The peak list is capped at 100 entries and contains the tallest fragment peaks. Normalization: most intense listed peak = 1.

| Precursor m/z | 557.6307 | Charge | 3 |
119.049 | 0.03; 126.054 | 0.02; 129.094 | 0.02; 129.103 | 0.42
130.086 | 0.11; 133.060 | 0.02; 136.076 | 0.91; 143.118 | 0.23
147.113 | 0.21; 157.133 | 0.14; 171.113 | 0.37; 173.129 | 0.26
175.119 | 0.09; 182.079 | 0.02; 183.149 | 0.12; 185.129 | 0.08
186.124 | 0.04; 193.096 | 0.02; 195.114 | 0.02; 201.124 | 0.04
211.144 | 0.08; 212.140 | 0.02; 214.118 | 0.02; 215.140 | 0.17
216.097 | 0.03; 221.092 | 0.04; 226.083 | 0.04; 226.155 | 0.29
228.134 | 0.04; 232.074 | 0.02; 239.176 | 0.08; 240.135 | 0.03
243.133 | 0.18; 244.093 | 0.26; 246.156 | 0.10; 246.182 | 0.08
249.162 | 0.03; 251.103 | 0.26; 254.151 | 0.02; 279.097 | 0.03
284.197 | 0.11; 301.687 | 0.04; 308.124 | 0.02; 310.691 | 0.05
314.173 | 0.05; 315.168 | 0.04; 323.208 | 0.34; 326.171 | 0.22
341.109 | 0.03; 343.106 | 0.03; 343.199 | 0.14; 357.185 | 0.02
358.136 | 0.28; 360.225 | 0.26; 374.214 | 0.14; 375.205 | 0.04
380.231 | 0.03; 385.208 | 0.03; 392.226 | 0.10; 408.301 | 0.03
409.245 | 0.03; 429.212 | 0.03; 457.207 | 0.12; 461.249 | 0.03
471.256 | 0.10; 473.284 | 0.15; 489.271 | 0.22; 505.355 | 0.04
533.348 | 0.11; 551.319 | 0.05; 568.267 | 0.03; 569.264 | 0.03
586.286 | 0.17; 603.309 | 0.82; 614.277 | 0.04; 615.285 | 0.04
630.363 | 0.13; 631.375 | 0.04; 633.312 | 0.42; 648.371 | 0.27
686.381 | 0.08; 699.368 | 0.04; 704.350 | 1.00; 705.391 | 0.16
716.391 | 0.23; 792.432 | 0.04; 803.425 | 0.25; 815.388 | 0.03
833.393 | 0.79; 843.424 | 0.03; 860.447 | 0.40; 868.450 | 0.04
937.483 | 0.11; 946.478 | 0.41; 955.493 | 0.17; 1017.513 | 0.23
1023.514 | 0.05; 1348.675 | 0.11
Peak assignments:
ion	m/z
y1	147.113
y2	246.182
y3	360.225
y4	489.271
y5	603.309
y6	716.391
y7	803.425
y8	860.447
y9	1023.514
y12	1348.675
b2	195.114
b3	323.208
b5	533.348
b6	648.371
b8	868.450
b9	955.493
y1-H2O	129.103
y1-NH3	130.086
y3-NH3	343.199
y4-H2O	471.256
y5-NH3	586.286
y6-NH3	699.368
y8-NH3	843.424
b6-H2O	630.363
b9-H2O	937.483
b13-H2O++	704.350
internal-SI-CO	173.129
internal-PL-CO	183.149
internal-NV-CO	186.124
internal-YG-CO	193.096
internal-SI	201.124
internal-PL	211.144
internal-NV	214.118
internal-NE-CO	216.097
internal-YG	221.092
internal-NE-H2O	226.083
internal-PK	226.155
internal-IN	228.134
internal-NE	244.093
internal-DY-CO	251.103
internal-DY	279.097
internal-YGS	308.124
internal-SIN	315.168
internal-PLD	326.171
internal-NEN	358.136
internal-NENV	457.207
internal-PKPLD	551.319
Y immonium	136.076
ID: PPKPLDYGSINENVK [99%]
Modifications: none; Elemental formula: C75H119N19O24; Theoretical neutral mass: 1669.8675 Da; Cleavages seen: 12 of 14; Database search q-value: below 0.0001; Order taken from the database: P4-L5

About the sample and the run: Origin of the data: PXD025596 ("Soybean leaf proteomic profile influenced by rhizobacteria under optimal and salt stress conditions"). Organism of origin: Glycine max. Leaf protein extracted with a plant total protein kit after methanol/acetone washes, tryptic digestion, shotgun LC-MS/MS on Orbitrap, Mascot search against soybean RefSeq. The sample: material: leaf; setting: growth chamber, vermiculite; time: 28 days after planting. Proteins were digested with trypsin. The spectra were recorded on Q Exactive HF.